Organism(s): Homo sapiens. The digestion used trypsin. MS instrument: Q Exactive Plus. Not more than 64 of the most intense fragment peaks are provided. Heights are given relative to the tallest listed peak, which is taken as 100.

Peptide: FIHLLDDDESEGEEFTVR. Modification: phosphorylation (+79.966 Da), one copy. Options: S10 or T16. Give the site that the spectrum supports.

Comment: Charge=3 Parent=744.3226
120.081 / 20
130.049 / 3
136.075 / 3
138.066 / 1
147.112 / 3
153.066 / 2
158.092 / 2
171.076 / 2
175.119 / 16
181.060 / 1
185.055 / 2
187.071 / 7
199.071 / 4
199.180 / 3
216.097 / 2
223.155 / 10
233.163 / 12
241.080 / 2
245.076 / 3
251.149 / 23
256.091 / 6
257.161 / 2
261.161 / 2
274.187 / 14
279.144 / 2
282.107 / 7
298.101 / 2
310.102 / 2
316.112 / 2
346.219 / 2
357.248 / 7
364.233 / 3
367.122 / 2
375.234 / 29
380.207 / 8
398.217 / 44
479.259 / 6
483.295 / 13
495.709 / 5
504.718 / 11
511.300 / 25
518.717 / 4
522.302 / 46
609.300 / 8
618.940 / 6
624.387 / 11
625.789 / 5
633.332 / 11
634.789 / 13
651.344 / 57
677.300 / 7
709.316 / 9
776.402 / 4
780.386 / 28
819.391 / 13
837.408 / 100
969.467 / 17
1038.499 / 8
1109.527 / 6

A fit to y4 at 522.302, y5 at 651.344 and y7 at 837.408 is obtained with S10 and not with T16. The site turns out to be S10: FIHLLDDDES(ph)EGEEFTVR.

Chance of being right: 0.99
Annotated peaks:
120.081 imm. F
158.092 y1-NH3
175.119 y1
187.071 internal EG
223.155 internal IH-CO
233.163 a2
245.076 internal DE
251.149 internal IH
257.161 y2-NH3
261.161 b2
274.187 y2
298.101 internal EGE-H2O
316.112 internal EGE
364.233 internal IHL
375.234 y3
380.207 b3-H2O
398.217 b3
479.259 internal HLLD
511.300 b4
522.302 y4
624.387 b5
633.332 y5-H2O
651.344 y5
677.300 b12-H3PO4(2+)
780.386 y6
819.391 y7-H2O
837.408 y7
969.467 b8